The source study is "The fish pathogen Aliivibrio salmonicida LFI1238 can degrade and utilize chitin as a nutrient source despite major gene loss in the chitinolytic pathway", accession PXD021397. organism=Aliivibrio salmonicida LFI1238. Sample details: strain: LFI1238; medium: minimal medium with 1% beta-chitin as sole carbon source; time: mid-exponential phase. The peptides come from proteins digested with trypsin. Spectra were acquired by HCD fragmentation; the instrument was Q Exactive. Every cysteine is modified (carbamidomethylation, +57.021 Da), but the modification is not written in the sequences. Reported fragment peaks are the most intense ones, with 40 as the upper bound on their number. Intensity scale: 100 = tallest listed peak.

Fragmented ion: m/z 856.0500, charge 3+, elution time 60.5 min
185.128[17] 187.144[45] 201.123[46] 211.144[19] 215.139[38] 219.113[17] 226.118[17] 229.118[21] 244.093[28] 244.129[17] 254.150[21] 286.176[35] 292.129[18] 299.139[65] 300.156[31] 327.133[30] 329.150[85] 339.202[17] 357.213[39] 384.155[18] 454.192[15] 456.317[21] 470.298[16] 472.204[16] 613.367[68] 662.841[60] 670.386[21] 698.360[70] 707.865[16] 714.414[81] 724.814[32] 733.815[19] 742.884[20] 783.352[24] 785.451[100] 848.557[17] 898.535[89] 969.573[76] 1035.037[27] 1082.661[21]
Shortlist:
  QDLDAGTKDEETYVFAAGYYYF (0.60)
Neutral mass: 2565.128 Da
Labelled peaks: 244.093 [b2], 329.150 [y2], 454.192 [b4-H2O], 472.204 [b4], 724.814 [b13-H2O²⁺], 733.815 [b13²⁺], 783.352 [b14²⁺]
Probable second peptide in the scan: TIAAIEAGDKEAATAALAIATPLLDR, charge 3, m/z 856.14; its peaks: 215.139 [b2], 286.176 [b3], 357.213 [b4], 470.298 [b5], 613.367 [y5], 714.414 [y6], 785.451 [y7], 898.535 [y8], 969.573 [y9], 1082.661 [y10]